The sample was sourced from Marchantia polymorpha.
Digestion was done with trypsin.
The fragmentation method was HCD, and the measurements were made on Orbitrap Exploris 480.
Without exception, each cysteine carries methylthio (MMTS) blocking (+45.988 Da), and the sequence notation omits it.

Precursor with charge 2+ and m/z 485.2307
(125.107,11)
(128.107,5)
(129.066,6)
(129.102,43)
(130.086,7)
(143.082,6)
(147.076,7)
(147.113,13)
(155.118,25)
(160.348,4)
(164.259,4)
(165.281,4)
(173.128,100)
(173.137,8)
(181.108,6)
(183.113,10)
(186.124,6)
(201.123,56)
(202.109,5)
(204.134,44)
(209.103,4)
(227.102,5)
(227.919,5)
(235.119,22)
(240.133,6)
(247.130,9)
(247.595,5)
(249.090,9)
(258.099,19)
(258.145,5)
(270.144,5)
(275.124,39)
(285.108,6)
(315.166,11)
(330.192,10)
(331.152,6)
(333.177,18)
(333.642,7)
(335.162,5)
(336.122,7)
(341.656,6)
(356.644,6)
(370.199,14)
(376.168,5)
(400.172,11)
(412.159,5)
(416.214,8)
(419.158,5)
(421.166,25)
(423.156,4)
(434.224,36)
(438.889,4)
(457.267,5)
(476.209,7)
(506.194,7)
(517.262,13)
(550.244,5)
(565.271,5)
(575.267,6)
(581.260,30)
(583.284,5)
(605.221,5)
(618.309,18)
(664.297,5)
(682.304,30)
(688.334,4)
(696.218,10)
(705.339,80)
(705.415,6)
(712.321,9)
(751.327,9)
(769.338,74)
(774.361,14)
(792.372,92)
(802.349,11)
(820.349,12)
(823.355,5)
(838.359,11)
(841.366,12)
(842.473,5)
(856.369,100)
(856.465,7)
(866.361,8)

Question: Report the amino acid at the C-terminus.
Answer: Lysine, K.

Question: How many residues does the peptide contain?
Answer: Peptide length = 9 residues.

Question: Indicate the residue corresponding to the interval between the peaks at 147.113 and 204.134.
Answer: The spacing of 57.021 matches glycine (G), whose residue mass is 57.021.

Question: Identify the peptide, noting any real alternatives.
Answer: LSSTM(+15.99)TEGK
Assignment confidence: almost certain, 99%

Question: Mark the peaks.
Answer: 147.113 y1; 204.134 y2; 333.177 y3; 434.224 y4; 581.260 y5; 682.304 y6; 341.656 y6++; 769.338 y7; 856.369 y8; 201.123 b2; 823.355 b8; 129.102 y1-H2O; 130.086 y1-NH3; 186.124 y2-H2O; 315.166 y3-H2O; 416.214 y4-H2O; 209.103 y4-NH3++; 517.262 y5-CH4SO; 618.309 y6-CH4SO; 664.297 y6-H2O; 705.339 y7-CH4SO; 751.327 y7-H2O; 376.168 y7-H2O++; 792.372 y8-CH4SO; 838.359 y8-H2O; 183.113 b2-H2O; 270.144 b3-H2O; 173.128 a2; 249.090 int. TM(+15.99); 336.122 int. STM(+15.99); 423.156 int. SSTM(+15.99)

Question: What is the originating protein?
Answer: Dihydrolipoamide acetyltransferase component of pyruvate dehydrogenase complex (AXG93_2190s1000, A0A176WGC8), residues 75 to 83; it is shared, with other genes numbering 1.